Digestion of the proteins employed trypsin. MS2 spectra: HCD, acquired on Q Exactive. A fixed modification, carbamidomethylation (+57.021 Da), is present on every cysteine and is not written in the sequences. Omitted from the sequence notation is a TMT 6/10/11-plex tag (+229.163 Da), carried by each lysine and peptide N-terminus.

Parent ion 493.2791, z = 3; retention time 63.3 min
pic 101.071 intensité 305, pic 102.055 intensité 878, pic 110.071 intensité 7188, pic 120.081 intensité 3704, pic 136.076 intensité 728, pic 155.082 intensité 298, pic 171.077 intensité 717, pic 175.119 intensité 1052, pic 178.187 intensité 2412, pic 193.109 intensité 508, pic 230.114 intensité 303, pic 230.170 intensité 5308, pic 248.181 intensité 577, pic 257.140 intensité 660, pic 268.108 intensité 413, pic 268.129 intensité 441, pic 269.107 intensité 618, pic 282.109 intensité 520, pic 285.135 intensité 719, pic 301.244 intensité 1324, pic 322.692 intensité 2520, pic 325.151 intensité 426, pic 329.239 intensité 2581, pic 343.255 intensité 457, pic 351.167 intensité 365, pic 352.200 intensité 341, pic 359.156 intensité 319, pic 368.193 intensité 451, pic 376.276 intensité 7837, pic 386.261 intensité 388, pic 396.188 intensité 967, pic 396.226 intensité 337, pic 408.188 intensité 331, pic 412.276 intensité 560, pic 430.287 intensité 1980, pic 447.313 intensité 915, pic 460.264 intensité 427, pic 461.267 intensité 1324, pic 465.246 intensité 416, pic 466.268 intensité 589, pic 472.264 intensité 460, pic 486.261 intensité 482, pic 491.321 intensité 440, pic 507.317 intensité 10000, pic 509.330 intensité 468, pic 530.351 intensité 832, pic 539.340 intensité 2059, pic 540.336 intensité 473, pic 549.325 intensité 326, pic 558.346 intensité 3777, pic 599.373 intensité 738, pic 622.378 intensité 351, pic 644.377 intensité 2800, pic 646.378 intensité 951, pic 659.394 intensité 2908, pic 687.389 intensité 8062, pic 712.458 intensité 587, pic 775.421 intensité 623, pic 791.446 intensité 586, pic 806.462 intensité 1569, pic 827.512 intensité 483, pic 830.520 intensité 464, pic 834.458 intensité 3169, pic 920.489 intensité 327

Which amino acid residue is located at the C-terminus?
Lysine, K.

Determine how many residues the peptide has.
It has 8 residues.

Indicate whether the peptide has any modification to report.
No, none to report.

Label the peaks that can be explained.
* 101.071 = immonium Q
* 102.055 = immonium E
* 110.071 = immonium H
* 120.081 = immonium F
* 230.114 = int(TQ)
* 230.170 = whole tag
* 257.140 = int(FH-CO)
* 269.107 = int(HM)
* 285.135 = int(FH)
* 301.244 = a1
* 322.692 = y3++
* 329.239 = b1
* 359.156 = int(TQE)
* 376.276 = y1
* 396.226 = y4++
* 412.276 = b2-H2O
* 430.287 = b2
* 486.261 = b6++
* 507.317 = y2
* 530.351 = a3
* 540.336 = b3-H2O
* 558.346 = b3
* 644.377 = y3
* 659.394 = a4
* 687.389 = b4
* 791.446 = y4
* 806.462 = a5
* 834.458 = b5
* 920.489 = y5

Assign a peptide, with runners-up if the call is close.
- VTQEFHMK (confidence 99%)

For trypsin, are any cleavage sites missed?
No.